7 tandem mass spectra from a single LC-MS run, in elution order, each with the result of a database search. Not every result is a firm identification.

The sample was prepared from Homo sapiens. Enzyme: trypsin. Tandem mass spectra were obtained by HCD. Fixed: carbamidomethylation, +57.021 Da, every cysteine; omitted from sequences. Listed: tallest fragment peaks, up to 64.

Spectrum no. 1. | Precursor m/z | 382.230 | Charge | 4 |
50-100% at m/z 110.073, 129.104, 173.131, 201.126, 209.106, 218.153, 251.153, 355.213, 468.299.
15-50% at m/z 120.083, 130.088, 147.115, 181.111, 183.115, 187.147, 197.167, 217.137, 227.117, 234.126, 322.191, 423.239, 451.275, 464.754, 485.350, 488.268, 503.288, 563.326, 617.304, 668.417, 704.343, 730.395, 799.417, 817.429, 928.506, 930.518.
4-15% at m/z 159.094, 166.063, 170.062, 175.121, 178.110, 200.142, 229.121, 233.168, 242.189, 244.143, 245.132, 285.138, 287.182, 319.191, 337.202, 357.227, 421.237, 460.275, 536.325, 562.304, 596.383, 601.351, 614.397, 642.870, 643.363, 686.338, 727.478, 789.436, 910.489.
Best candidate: KLSRPFQ(+0.98)SIIHAK
Probability: 90%
Other possibilities: KLSRPFQSIIHAK picked at isotope +1 (confidence 5%)
Elemental formula: C70H116N20O18
Cleavages seen: 6 of 12
Peak identities (first sequence): 110.073 is Imm-H; 120.083 is Imm-F; 129.104 is y1-H2O; 130.088 is y1-NH3; 147.115 is y1; 178.110 is y3(2+); 200.142 is y2-H2O; 201.126 is y2-NH3; 218.153 is y2; 242.189 is b2; 322.191 is IHA internal; 337.202 is y3-H2O; 355.213 is y3; 357.227 is LSR internal; 421.237 is b7-NH3(2+); 451.275 is y4-NH3; 464.754 is b8-NH3(2+); 468.299 is y4; 488.268 is SRPF internal; 642.870 is y11(2+); 668.417 is y6; 928.506 is b8-NH3

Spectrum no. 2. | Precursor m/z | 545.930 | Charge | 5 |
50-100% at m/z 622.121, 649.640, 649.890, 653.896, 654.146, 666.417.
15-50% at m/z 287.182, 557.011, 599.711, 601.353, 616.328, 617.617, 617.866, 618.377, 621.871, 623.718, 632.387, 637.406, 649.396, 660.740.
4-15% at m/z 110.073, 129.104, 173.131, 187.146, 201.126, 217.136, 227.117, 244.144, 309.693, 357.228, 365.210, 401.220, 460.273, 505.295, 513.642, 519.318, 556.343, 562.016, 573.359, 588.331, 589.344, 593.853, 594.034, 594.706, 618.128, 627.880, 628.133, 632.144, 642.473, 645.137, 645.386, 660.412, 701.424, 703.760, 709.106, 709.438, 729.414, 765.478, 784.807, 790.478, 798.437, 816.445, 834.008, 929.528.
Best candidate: LSRPFQSIIHAKRTYRELRLLK
Probability: 90%
Elemental formula: C124H209N39O30
Cleavages seen: 10 of 21
Peak identities: 110.073 is Imm-H; 129.104 is y1-H2O; 173.131 is a2; 187.146 is y3(2+); 201.126 is b2; 357.228 is b3; 365.210 is b6(2+); 460.273 is b12(3+); 562.016 is y13(3+); 573.359 is a5; 599.711 is y14(3+); 601.353 is b5; 637.406 is y15(3+); 642.473 is y5; 666.417 is y16(3+); 709.106 is y17(3+); 709.438 is y17(3+)+i; 729.414 is b6; 765.478 is y12-NH3(2+); 790.478 is y19(3+); 798.437 is b7-H2O; 816.445 is b7; 834.008 is y13-NH3(2+); 929.528 is b8

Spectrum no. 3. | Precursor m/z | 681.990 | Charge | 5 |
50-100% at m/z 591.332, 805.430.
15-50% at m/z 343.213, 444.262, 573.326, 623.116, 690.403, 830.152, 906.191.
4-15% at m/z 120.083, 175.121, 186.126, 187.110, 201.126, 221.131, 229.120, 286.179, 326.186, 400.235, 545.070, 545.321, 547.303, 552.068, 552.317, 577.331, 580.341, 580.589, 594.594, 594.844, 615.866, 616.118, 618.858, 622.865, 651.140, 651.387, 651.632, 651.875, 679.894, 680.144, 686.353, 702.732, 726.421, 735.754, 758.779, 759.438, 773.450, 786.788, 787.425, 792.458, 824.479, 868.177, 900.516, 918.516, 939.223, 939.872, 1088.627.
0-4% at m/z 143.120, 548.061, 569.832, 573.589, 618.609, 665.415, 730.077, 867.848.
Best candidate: RTYRELRLLKHMKHENVIGLLDVFTPAR
Probability: 99%
Elemental formula: C153H253N47O39S
Cleavages seen: 13 of 27
Peak identities: 120.083 is Imm-F; 175.121 is y1; 201.126 is LD-CO internal; 229.120 is LD internal; 326.186 is y3-NH3; 343.213 is y3; 444.262 is y4; 573.326 is y5-H2O; 577.331 is b4; 591.332 is y5; 665.415 is b10(2+); 690.403 is y6; 702.732 is b16(3+); 735.754 is b17(3+); 773.450 is b18(3+); 787.425 is y7-H2O; 792.458 is b19(3+); 805.430 is y7; 830.152 is b20(3+); 867.848 is b21(3+); 868.177 is b21(3+)+i; 906.191 is b22(3+); 918.516 is y8

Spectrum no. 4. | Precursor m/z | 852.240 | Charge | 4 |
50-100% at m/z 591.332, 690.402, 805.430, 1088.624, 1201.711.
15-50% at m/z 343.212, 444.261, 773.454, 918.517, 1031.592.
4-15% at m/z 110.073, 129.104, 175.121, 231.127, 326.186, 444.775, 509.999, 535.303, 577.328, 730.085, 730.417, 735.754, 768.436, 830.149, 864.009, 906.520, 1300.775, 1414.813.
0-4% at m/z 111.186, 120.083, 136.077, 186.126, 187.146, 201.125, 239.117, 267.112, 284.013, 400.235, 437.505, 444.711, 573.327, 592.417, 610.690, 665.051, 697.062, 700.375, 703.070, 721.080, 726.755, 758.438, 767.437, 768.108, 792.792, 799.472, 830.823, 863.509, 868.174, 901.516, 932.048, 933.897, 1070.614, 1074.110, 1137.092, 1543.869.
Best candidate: RTYRELRLLKHMKHENVIGLLDVFTPAR
Probability: 99%
Elemental formula: C153H253N47O39S
Cleavages seen: 16 of 27
Peak identities: 110.073 is Imm-H; 120.083 is Imm-F; 136.077 is Imm-Y; 175.121 is y1; 239.117 is HE-CO internal; 267.112 is HE internal; 326.186 is y3-NH3; 343.212 is y3; 444.261 is y4; 573.327 is y5-H2O; 577.328 is b4; 591.332 is y5; 690.402 is y6; 735.754 is b17(3+); 773.454 is b18(3+); 799.472 is b12(2+); 805.430 is y7; 830.149 is b20(3+); 863.509 is b13(2+); 864.009 is b13(2+)+i; 918.517 is y8; 932.048 is b14(2+); 1031.592 is y9; 1300.775 is y12; 1414.813 is y13; 1543.869 is y14

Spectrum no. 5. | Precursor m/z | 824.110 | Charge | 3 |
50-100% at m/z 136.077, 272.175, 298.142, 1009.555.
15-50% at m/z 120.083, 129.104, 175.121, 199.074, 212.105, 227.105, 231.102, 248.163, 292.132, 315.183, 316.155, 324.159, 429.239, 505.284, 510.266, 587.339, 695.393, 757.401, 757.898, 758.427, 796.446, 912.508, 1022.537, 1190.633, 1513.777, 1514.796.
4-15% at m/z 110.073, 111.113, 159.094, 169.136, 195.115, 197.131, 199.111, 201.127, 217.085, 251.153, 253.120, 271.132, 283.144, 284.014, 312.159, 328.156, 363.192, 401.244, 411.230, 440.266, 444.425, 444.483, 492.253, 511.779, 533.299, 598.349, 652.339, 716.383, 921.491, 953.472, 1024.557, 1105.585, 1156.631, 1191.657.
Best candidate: N(+0.98)TVLLTWKPPEPAPETPFIYR
Probability: 90%
Elemental formula: C118H176N26O32
Cleavages seen: 10 of 20
Peak identities: 120.083 is Imm-F; 136.077 is Imm-Y; 159.094 is Imm-W; 175.121 is y1; 199.074 is b2-H2O; 217.085 is b2; 298.142 is b3-H2O; 316.155 is b3; 324.159 is PPE internal; 328.156 is PET internal; 401.244 is a4; 411.230 is b4-H2O; 429.239 is b4; 492.253 is PPEPA internal; 511.779 is y8(2+); 598.349 is y4; 695.393 is y5; 716.383 is b13-NH3(2+); 757.401 is y13(2+); 757.898 is y13(2+)+i; 796.446 is y6; 1022.537 is y8; 1190.633 is y10; 1513.777 is y13

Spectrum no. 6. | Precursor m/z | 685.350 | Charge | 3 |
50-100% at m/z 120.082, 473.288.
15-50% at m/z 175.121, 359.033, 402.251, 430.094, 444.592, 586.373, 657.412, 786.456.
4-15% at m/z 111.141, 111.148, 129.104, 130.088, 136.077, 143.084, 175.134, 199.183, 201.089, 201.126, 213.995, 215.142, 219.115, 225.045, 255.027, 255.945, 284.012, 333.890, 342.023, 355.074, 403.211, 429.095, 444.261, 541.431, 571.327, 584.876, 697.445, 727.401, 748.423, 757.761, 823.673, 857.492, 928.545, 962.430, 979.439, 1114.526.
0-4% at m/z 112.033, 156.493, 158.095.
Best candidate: NSSTM(+15.99)DLTLFAAEAIALNR
Probability: 90%
Elemental formula: C87H144N24O31S
Cleavages seen: 7 of 18
Peak identities: 120.082 is Imm-F; 143.084 is AA internal; 158.095 is y1-NH3; 175.121 is y1; 201.089 is AE internal; 215.142 is LT internal; 219.115 is FA internal; 402.251 is y3; 473.288 is y4; 586.373 is y5; 657.412 is y6; 786.456 is y7; 857.492 is y8; 962.430 is b9-NH3

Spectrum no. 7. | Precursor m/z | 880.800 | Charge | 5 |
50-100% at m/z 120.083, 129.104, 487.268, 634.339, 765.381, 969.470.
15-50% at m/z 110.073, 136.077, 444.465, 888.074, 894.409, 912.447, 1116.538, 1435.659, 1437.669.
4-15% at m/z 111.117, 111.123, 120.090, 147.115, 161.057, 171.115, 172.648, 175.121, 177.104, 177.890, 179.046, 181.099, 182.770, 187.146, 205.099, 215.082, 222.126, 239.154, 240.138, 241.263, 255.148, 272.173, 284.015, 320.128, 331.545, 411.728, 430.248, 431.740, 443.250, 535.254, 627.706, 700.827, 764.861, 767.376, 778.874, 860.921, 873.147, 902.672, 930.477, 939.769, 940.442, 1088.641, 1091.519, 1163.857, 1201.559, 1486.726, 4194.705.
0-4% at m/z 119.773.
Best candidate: KQYDTYGEEGLKDGHQSSHGDIFSHFFGDFGFMFGGTPR picked at isotope +1
Probability: 65%
Other possibilities: KQYDTYGEEGLKDGHQ(+0.98)SSHGDIFSHFFGDFGFMFGGTPR (confidence 20%)
Peak identities (first sequence): 110.073 is Imm-H; 120.083 is Imm-F; 136.077 is Imm-Y; 171.115 is GL internal; 175.121 is y1; 177.104 is FG-CO internal; 205.099 is FG internal; 239.154 is b2-H2O; 240.138 is b2-NH3; 255.148 is y2-NH3; 272.173 is y2; 320.128 is FGD internal; 430.248 is y4; 487.268 is y5; 535.254 is b4; 634.339 is y6; 765.381 is y7; 912.447 is y8; 939.769 is b25(3+); 969.470 is y9; 1091.519 is y19(2+); 1116.538 is y10; 1435.659 is y13